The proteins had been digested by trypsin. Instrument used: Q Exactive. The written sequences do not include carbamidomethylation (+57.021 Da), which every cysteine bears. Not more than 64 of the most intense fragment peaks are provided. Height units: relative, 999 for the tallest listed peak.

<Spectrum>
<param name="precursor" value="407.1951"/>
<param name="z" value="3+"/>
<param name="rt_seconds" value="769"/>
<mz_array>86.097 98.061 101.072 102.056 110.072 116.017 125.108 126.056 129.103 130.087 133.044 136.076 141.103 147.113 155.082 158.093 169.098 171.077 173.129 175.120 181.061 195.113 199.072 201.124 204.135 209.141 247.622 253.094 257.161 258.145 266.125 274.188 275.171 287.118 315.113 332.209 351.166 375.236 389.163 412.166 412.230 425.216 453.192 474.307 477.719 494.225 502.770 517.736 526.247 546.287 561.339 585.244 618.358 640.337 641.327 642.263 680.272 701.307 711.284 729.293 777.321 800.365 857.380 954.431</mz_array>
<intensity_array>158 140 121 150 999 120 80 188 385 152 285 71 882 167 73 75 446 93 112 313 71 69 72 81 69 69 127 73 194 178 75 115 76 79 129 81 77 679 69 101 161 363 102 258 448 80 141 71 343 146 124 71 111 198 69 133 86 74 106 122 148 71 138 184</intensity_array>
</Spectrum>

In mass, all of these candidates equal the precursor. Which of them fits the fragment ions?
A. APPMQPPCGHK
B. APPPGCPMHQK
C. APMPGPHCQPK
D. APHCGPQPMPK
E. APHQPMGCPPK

B fits best.

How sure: 99%
Fragment annotation: 101.072 is immonium Q | 110.072 is immonium H | 129.103 is y1-18 | 130.087 is y1-17 | 133.044 is immonium C(cam) | 141.103 is a2 | 147.113 is y1 | 169.098 is b2 | 257.161 is y2-18 | 258.145 is y2-17 | 275.171 is y2 | 315.113 is int(PGC) | 351.166 is y9^3+ | 412.166 is int(PPGC) | 412.230 is y3 | 477.719 is y8^2+ | 517.736 is y9-17^2+ | 526.247 is y9^2+ | 800.365 is y6 | 857.380 is y7 | 954.431 is y8